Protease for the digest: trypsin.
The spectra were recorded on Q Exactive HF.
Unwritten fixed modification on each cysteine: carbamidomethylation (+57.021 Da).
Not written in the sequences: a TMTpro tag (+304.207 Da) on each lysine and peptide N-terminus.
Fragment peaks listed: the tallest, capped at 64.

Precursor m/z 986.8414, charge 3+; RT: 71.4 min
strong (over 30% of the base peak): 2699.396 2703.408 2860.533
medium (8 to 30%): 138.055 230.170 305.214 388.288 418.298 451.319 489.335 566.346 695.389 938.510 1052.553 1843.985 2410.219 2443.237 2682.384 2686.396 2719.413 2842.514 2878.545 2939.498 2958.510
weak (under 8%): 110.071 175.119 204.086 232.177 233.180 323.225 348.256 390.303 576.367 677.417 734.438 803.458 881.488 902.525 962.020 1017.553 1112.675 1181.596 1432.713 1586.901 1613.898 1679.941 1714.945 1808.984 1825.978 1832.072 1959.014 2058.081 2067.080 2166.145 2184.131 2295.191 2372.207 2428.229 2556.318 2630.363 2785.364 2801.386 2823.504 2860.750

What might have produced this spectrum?
LASTGS(+79.97)VDETKENGSVEDK
Reliability: 0.99

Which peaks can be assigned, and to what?
intact tag (305.21), a1 (390.30), b1 (418.30), y1 (451.32), b2 (489.34), y2 (566.35), b3 (576.37), b4 (677.42), y3 (695.39), b5 (734.44), b6-H3PO4 (803.46), y5 (881.49), b7-H3PO4 (902.53), y6 (938.51), b13-H3PO4(2+) (962.02), b8-H3PO4 (1017.55), y7 (1052.55), y8 (1181.60), y9 (1613.90), b11-H3PO4 (1679.94), y10 (1714.95), b12-H3PO4 (1808.98), y11-H2O (1825.98), y11 (1843.99), y12 (1959.01), y13 (2058.08), b15-H3PO4 (2067.08), b16-H3PO4 (2166.15), y15-H3PO4 (2184.13), b17-H3PO4 (2295.19), y17-H3PO4 (2372.21), b18-H3PO4 (2410.22), y18-H3PO4 (2443.24), parent (2958.51)